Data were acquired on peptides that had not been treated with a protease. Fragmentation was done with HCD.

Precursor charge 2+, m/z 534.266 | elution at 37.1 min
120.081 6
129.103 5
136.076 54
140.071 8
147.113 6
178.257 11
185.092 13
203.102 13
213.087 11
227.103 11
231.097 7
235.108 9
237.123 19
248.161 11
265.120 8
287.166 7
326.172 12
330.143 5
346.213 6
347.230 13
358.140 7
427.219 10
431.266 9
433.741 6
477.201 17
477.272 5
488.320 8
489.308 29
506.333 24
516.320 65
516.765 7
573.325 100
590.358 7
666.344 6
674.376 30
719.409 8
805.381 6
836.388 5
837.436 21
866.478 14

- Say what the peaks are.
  {"y1 +K": 147.113, "y2 +T": 248.161, "y3 +V": 347.230, "y5 +PE": 573.325, "y5^2": 287.166, "y6 +T": 674.376, "y7 +Y": 837.436, "b2 +ET": 231.097, "y1-H2O": 129.103, "b2-H2O": 213.087, "b4-H2O": 477.201, "a2": 203.102, "internal-PE": 227.103, "internal-TY-CO": 237.123, "internal-TY": 265.120, "internal-PEV": 326.172, "internal-TPEV": 427.219, "imm(Y)": 136.076}

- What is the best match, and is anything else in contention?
  ETYTPEVTK (prob. 0.99)

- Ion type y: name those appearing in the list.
  y1, y2, y3, y5, y6 and y7.